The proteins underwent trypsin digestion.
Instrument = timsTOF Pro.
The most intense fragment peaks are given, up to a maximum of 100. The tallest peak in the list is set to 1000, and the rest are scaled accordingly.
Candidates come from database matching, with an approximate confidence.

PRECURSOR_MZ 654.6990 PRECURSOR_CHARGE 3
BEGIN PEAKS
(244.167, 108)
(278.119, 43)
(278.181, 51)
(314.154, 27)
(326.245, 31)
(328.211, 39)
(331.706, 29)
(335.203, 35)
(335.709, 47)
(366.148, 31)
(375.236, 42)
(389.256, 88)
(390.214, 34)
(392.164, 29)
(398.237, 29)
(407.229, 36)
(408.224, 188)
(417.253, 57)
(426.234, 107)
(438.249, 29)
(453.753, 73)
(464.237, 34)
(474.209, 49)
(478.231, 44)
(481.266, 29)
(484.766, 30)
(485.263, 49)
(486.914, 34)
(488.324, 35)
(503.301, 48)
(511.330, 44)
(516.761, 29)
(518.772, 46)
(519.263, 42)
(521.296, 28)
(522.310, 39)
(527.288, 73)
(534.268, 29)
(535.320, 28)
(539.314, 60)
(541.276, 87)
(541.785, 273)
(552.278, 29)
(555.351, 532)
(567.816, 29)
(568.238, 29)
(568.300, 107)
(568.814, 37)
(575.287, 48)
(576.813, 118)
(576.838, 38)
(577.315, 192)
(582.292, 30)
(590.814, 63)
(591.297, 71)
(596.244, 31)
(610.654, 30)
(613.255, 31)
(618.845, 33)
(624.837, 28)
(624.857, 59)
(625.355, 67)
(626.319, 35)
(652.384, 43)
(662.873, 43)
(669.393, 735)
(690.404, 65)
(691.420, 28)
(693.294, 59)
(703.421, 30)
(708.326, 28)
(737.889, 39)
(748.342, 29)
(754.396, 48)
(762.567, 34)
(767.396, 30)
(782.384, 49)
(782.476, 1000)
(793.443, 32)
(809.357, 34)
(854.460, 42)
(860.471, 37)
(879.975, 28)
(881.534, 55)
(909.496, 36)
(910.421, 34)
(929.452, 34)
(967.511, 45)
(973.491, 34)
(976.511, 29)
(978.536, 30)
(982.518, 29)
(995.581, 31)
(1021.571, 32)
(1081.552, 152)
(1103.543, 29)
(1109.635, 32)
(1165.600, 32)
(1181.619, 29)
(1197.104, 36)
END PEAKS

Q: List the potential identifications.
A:
1. VKFLW(ox)YNNVINPTLPK, very likely

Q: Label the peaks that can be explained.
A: 782.48 y7 | 669.39 y6 | 555.35 y5 | 1081.55 b8 | 244.17 y2 | 426.23 int. INPT | 389.26 int. KFL | 541.28 b8++ | 690.40 b5 | 590.81 b9++ | 881.53 y8 | 278.18 y5++ | 967.51 b7 | 375.24 b3 | 737.89 y12++ | 335.20 y6++ | 488.32 b4 | 1109.64 y10 | 366.15 int. W(ox)Y | 995.58 y9 | 582.29 b9-NH3++

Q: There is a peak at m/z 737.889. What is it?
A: m/z 737.889 is labelled y12++, which refers to the last 12 residues (WYNNVINPTLPK), charge 2+.

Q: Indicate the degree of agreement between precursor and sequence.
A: Computed m/z 654.6998, giving -1.2 ppm error.